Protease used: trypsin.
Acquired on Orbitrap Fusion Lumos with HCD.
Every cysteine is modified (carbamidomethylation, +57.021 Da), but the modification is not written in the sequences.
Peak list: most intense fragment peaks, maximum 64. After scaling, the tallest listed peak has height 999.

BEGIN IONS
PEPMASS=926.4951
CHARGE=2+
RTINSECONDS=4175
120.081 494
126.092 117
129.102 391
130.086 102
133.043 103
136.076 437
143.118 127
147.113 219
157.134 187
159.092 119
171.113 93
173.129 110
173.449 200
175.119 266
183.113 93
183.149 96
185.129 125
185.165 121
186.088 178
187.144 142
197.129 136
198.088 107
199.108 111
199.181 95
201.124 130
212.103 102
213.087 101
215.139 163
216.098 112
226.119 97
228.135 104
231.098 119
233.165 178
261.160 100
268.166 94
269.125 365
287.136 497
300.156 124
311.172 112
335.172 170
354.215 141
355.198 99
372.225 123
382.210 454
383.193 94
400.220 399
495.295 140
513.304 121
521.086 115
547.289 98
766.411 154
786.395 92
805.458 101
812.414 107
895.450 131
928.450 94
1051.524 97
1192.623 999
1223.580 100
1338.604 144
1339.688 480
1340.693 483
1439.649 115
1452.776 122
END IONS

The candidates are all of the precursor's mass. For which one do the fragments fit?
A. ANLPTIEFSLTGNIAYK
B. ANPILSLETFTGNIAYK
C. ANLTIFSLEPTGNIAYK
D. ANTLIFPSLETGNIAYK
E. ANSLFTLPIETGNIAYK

The answer is ANTLIFPSLETGNIAYK, option D. Matching b and y ions: 3 for A, 3 for B, 8 for C, 10 for D and 4 for E.

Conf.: 99%
What each peak is: 120.081 = immonium F | 129.102 = y(1)-18 | 130.086 = y(1)-17 | 136.076 = immonium Y | 147.113 = y(1) | 157.134 = int(IA-28) | 173.129 = int(SL-28) | 183.113 = int(SL-18) | 185.129 = int(IA) | 186.088 = b(2) | 187.144 = int(TL-28) | 197.129 = int(TL-18) | 198.088 = int(NT-18) | 201.124 = int(SL) | 213.087 = int(ET-18) | 215.139 = int(TL) | 216.098 = int(NT) | 228.135 = int(NI) | 231.098 = int(ET) | 233.165 = int(IF-28) | 261.160 = int(IF) | 269.125 = b(3)-18 | 287.136 = b(3) | 372.225 = a(4) | 382.210 = b(4)-18 | 383.193 = b(4)-17 | 400.220 = b(4) | 495.295 = b(5)-18 | 513.304 = b(5) | 766.411 = y(7) | 895.450 = y(8) | 1192.623 = y(11) | 1339.688 = y(12) | 1340.693 = b(13)-18 | 1452.776 = y(13)